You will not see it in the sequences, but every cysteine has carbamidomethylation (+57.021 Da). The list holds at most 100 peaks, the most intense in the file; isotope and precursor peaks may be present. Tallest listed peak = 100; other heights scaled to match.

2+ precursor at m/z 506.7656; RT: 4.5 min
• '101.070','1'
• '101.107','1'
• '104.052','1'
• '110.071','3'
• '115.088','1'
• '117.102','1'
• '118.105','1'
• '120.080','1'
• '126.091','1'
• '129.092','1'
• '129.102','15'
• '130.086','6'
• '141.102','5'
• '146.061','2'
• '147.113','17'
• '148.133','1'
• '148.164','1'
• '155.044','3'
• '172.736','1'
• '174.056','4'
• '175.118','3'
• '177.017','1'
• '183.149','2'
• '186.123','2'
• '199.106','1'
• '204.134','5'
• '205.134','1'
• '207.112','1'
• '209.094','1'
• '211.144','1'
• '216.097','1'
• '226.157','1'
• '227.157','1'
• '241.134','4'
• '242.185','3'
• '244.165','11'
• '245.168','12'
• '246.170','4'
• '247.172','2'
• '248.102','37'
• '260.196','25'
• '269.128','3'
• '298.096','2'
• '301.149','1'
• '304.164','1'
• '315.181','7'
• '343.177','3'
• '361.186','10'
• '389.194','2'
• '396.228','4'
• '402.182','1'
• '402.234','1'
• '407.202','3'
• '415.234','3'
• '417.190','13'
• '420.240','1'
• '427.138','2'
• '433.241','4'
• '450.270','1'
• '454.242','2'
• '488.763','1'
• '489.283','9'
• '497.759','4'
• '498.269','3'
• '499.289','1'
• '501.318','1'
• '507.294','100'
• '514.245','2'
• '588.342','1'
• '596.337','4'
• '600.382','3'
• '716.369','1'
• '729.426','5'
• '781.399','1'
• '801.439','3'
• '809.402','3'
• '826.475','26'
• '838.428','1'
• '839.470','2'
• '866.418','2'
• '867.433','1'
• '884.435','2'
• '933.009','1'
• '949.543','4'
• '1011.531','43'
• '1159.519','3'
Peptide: (+42.01)-MSRPPPTGK
Confidence: confident
Mods: acetylation on the N-terminus; Formula: C43H73N13O13S; Calculated monoisotopic mass: 1011.5172 Da; Mass error: -0.5 ppm; Share of listed intensity explained: 19%; Cleavages seen: 6 of 8; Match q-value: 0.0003
Annotation: 101.11 imm K, 104.05 imm M, 129.10 y1-H2O+, 130.09 y1-NH3+, 146.06 a1+, 147.11 y1+, 174.06 b1+, 186.12 y2-H2O+, 204.13 y2+, 389.19 a3+, 402.23 y4+, 417.19 b3+, 420.24 y8++, 497.76 parent-H2O++, 499.29 y5+, 514.25 b4+, 596.34 y6+, 781.40 a7+, 809.40 b7+, 838.43 a8+, 839.47 y8+, 866.42 b8+

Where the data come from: Cell line proteomes, likely fractionated for deep coverage and in part stable isotope labelled; LC-MS/MS on Orbitrap Fusion Lumos; reprocessed with MaxQuant. Digestion: trypsin. What were the spectra measured on? Orbitrap Fusion Lumos.